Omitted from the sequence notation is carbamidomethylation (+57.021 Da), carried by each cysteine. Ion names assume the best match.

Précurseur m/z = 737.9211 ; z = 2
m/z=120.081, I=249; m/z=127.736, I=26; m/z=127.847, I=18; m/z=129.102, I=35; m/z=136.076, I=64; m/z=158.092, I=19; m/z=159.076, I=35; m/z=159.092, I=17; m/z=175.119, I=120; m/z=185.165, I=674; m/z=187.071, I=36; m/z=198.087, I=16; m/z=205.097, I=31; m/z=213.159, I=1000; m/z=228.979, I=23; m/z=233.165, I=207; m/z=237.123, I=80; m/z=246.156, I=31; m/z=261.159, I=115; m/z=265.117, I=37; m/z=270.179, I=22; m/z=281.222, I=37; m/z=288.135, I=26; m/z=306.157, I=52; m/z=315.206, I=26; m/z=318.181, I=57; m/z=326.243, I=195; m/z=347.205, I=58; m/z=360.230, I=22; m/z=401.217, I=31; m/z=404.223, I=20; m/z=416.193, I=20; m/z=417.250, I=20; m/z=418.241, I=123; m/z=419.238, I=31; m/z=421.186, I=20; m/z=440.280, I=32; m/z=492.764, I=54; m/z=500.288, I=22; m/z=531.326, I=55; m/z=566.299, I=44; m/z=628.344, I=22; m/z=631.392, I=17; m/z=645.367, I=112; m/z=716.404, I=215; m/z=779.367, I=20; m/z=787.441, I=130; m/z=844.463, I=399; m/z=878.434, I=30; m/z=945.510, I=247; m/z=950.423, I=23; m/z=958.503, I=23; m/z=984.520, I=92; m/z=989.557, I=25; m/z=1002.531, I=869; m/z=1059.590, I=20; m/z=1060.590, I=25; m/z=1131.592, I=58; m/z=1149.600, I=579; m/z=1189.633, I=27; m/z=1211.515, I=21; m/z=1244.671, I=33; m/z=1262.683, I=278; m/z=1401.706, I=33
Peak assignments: 213.159 (b2), 1002.531 (y11), 185.165 (a2), 1149.600 (y12), 844.463 (y9), 1262.683 (y13), 120.081 (Imm-F), 945.510 (y10), 716.404 (y7), 233.165 (internal LF-CO), 326.243 (b3), 787.441 (y8), 418.241 (y4), 175.119 (y1), 261.159 (internal LF), 645.367 (y6), 984.520 (y11-H2O), 347.205 (y3), 1131.592 (y12-H2O), 318.181 (internal LFG), 531.326 (y5), 492.764 (y11-H2O²⁺), 566.299 (y12-H2O²⁺), 159.076 (internal GT), 1244.671 (y13-H2O), 205.097 (internal FG), 246.156 (y2), 401.217 (y4-NH3), 628.344 (y6-NH3), 360.230 (internal VLF), 417.250 (internal VLFG), 158.092 (y1-NH3)
Candidate sequences: {"IVLFGTGAANIATAR": 0.99}
PTMs: none
Formula: C66H111N19O19
Calculated mass: 1473.8304 Da
Explained intensity: 87%
Measured neutral mass: 1473.828 Da
Order taken from the database: I1-V2

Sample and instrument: Experimental condition: organism: Metallosphaera javensis; material: whole cells; treatment: none (host monoculture). The peptides result from digestion with trypsin. Peptides were fragmented with HCD and the spectra were recorded on Orbitrap Exploris 480.